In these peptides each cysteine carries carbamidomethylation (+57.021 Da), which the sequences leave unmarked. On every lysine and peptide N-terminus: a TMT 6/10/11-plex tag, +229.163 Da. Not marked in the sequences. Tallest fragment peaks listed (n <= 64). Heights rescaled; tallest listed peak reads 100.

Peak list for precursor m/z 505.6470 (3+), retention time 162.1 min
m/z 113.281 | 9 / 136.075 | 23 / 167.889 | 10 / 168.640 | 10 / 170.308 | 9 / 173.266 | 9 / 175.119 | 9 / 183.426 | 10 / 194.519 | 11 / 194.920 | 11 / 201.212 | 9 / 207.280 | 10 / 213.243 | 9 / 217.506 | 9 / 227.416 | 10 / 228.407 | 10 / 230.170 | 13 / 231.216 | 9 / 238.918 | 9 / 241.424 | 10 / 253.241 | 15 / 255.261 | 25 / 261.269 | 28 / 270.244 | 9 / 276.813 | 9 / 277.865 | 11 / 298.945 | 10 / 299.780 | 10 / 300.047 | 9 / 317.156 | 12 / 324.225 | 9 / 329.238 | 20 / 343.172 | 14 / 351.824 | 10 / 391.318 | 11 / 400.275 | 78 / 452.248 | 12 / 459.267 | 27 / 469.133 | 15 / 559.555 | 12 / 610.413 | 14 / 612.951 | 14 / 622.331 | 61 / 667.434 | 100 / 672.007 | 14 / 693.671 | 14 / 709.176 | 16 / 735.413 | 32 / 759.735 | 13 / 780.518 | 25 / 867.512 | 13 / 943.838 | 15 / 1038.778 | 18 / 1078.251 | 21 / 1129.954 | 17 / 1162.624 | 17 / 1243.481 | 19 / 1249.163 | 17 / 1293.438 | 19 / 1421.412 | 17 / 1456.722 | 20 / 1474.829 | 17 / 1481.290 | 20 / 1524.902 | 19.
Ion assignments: 175.119 y(1), 459.267 y(4), 622.331 y(5), 735.413 y(6), 329.238 b(1), 400.275 b(2), 610.413 b(4), 667.434 b(5), 780.518 b(6), 343.172 y(3)-17, 136.075 Y immonium, 230.170 whole tag
Match: VAPIGLLYVGQR (99%)
Formula: C68[13C]4H120N17[15N]O17; Calculated mass: 1513.9183 Da; Bonds covered: 8 of 11; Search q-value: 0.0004; Protein: Protein N-terminal asparagine amidohydrolase (MGAL_10B020285, A0A8B6F376); Position in protein: 41-52; Protein's organism: Mytilus galloprovincialis; Observed mass: 1513.919 Da; Order taken from the database: P3-I4, V9-Q11

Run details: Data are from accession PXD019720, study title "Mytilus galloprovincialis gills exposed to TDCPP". Species sampled: Mytilus galloprovincialis. The sample: run type: fraction series; material: gills; mixed conditions: control, solvent control (acetone) and TDCPP 10 µg/L at 7 and 28 days; extract: high pH reversed-phase peptide fraction; fraction: fraction 8. Cleavage enzyme: trypsin. Run on LTQ Orbitrap Elite.